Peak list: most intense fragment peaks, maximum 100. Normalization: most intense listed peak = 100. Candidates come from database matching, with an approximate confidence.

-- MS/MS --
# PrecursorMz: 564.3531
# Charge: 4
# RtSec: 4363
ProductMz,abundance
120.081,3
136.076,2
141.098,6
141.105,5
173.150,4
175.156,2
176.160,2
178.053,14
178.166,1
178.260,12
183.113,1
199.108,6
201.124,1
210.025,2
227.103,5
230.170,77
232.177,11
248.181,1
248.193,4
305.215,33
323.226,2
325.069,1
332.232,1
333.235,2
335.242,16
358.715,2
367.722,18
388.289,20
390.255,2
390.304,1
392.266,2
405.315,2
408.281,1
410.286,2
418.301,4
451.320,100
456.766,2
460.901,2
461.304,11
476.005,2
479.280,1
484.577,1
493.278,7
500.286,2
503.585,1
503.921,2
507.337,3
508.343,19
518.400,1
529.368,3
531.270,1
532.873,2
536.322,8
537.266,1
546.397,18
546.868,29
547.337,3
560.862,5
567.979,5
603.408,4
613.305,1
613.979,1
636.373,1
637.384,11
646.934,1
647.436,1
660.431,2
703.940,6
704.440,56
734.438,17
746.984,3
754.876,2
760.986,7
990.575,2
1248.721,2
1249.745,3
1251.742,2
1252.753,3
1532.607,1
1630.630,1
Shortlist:
1. [+304.2071]-IEIK[+304.2071]LSDIPEGK[+304.2071] | 99%
Mods: a TMTpro tag on the N-terminus, a TMTpro tag on K4 and a TMTpro tag on K12
Monoisotopic mass: 2253.3766 Da
Error: +3.0 ppm
Protein match: Cytochrome b-c1 complex subunit Rieske, mitochondrial (Uqcrfs1, Q9CR68)
Protein positions: 152-163
Organism: Mus musculus
Stretches of unproven order: S6-D7
Peak identities:
y_1 +K[+304.2071]	451.32
y_2 +G	508.34
y_3 +E	637.38
y_4 +P	734.44
y_4++	367.72
b_1 +[+304.2071]-I	418.30
b_2 +E	547.34
b_3 +I	660.43
b_4++ +K[+304.2071]	546.87
b_5++ +L	603.41
b_7++ +SD	704.44
b_8++ +I	760.99
y_4-H2O++	358.72
a_1	390.30
LS-H2O internal	183.11
PE-CO internal	199.11
LS internal	201.12
PE internal	227.10
IK[+304.2071]-CO internal	518.40
IK[+304.2071] internal	546.40
intact tag	305.22

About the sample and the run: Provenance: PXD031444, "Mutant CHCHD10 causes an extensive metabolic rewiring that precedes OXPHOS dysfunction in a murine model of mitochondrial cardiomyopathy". The sample was prepared from Mus musculus. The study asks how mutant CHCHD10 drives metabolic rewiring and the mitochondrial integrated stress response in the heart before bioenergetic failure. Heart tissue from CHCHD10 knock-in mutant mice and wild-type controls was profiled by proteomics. Recorded for this sample: material: heart. Proteolysis: trypsin. The spectra come from Orbitrap Fusion Lumos, and fragmentation was by HCD.